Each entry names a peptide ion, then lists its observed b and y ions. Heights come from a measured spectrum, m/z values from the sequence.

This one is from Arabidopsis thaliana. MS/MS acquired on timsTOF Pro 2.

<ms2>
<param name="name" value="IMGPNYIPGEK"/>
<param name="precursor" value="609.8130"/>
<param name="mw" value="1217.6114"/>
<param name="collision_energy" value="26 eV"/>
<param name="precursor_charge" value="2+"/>
<peaks>
<pt mz="302.153" intensity="100" assignment="b3"/>
<pt mz="333.177" intensity="94" assignment="y3"/>
<pt mz="430.230" intensity="85" assignment="y4"/>
<pt mz="513.249" intensity="68" assignment="b5"/>
<pt mz="543.314" intensity="66" assignment="y5"/>
<pt mz="676.312" intensity="56" assignment="b6"/>
<pt mz="706.377" intensity="52" assignment="y6"/>
<pt mz="789.396" intensity="51" assignment="b7"/>
<pt mz="820.420" intensity="32" assignment="y7"/>
<pt mz="917.473" intensity="59" assignment="y8"/>
<pt mz="974.494" intensity="51" assignment="y9"/>
<pt mz="1072.513" intensity="74" assignment="b10"/>
<pt mz="1105.535" intensity="28" assignment="y10"/>
</peaks>
</ms2>

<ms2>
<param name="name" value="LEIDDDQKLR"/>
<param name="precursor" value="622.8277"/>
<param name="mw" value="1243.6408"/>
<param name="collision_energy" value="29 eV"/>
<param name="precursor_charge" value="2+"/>
<peaks>
<pt mz="243.134" intensity="6" assignment="b2"/>
<pt mz="416.298" intensity="100" assignment="y3"/>
<pt mz="471.245" intensity="46" assignment="b4"/>
<pt mz="544.357" intensity="65" assignment="y4"/>
<pt mz="659.383" intensity="40" assignment="y5"/>
<pt mz="774.410" intensity="55" assignment="y6"/>
<pt mz="889.437" intensity="96" assignment="y7"/>
<pt mz="957.452" intensity="24" assignment="b8"/>
<pt mz="1002.521" intensity="75" assignment="y8"/>
</peaks>
</ms2>

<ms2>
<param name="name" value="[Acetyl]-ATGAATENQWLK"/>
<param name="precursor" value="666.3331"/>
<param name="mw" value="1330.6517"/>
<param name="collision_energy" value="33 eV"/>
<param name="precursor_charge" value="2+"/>
<peaks>
<pt mz="343.161" intensity="100" assignment="b4"/>
<pt mz="446.276" intensity="69" assignment="y3"/>
<pt mz="688.378" intensity="69" assignment="y5"/>
<pt mz="817.420" intensity="33" assignment="y6"/>
<pt mz="918.468" intensity="56" assignment="y7"/>
<pt mz="989.505" intensity="64" assignment="y8"/>
<pt mz="1060.542" intensity="19" assignment="y9"/>
<pt mz="1117.564" intensity="29" assignment="y10"/>
</peaks>
</ms2>

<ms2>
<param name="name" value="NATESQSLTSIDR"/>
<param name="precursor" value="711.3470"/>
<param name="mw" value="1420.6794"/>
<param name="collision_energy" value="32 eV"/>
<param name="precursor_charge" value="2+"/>
<peaks>
<pt mz="287.135" intensity="62" assignment="b3"/>
<pt mz="791.426" intensity="69" assignment="y7"/>
<pt mz="919.484" intensity="74" assignment="y8"/>
<pt mz="1006.516" intensity="100" assignment="y9"/>
<pt mz="1019.464" intensity="90" assignment="b10"/>
</peaks>
</ms2>